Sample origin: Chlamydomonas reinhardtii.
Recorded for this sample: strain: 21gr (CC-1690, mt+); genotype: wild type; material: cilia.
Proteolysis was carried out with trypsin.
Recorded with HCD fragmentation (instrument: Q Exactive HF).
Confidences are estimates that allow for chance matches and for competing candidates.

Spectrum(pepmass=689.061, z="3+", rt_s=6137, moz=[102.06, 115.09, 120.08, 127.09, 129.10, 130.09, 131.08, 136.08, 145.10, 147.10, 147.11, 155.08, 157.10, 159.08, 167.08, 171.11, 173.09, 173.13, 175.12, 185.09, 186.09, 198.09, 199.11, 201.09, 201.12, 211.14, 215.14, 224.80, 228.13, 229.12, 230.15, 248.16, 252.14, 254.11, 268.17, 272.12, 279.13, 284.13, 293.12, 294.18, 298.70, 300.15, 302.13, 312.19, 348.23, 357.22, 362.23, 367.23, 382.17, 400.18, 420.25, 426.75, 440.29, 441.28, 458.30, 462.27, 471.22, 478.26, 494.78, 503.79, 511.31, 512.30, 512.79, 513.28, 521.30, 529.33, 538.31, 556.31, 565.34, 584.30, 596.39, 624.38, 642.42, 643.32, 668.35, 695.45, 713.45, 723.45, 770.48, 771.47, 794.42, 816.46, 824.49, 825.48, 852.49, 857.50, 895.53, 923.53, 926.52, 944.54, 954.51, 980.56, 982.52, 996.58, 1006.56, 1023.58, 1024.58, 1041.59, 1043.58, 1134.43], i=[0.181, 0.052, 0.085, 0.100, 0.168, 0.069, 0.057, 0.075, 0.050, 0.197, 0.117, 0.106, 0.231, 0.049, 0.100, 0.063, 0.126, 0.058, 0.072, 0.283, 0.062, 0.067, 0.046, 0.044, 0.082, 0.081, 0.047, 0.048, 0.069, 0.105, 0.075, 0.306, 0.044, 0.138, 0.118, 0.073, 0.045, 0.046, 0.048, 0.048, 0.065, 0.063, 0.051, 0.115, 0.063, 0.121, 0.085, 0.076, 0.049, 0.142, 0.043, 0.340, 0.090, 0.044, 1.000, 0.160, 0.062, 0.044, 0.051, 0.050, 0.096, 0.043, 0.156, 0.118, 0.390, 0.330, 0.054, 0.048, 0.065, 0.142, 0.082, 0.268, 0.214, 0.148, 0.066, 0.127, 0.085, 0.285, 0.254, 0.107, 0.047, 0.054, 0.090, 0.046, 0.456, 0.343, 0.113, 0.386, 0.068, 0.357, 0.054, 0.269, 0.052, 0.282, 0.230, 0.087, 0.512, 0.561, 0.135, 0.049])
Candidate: LSRPGIVEATPSSGAIAPLTK [99%]
Calculated monoisotopic mass: 2064.1579 Da | Explained intensity: 78% | Cleavages seen: 16 of 20 | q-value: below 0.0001 | Source protein: Uncharacterized protein (CHLRE_01g025400v5, A0A2K3E6E5) | Protein positions: 1303-1323 | Taxon: Chlamydomonas reinhardtii | Measured neutral mass: 2064.161 Da
Fragment matches: 147.11 = y1, 248.16 = y2, 458.30 = y4, 529.33 = y5, 642.42 = y6, 713.45 = y7, 770.48 = y8, 857.50 = y9, 944.54 = y10, 1041.59 = y11, 521.30 = y11^2, 201.12 = b2, 357.22 = b3, 624.38 = b6, 723.45 = b7, 362.23 = b7^2, 852.49 = b8, 426.75 = b8^2, 923.53 = b9, 462.27 = b9^2, 1024.58 = b10, 512.79 = b10^2, 129.10 = y1-H2O, 130.09 = y1-NH3, 230.15 = y2-H2O, 440.29 = y4-H2O, 695.45 = y7-H2O, 348.23 = y7-H2O^2, 420.25 = y9-H2O^2, 926.52 = y10-H2O, 1023.58 = y11-H2O, 1006.56 = b10-H2O, 503.79 = b10-H2O^2, 668.35 = b14-NH3^2, 173.13 = a2, 596.39 = a6, 996.58 = a10, 127.09 = int(PG-CO), 145.10 = int(AT-CO), 155.08 = int(PG), 157.10 = int(PS-CO), 167.08 = int(PS-H2O), 171.11 = int(GI), 173.09 = int(AT), 185.09 = int(PS), 199.11 = int(TP), 201.09 = int(EA), 211.14 = int(PL), 215.14 = int(LT), 229.12 = int(VE), 254.11 = int(PSS-H2O), 268.17 = int(PGI), 272.12 = int(PSS), 284.13 = int(EAT-H2O), 294.18 = int(PLT-H2O), 300.15 = int(VEA), 302.13 = int(EAT), 312.19 = int(PLT), 367.23 = int(PGIV), 400.18 = int(PSSGA), 102.06 = imm E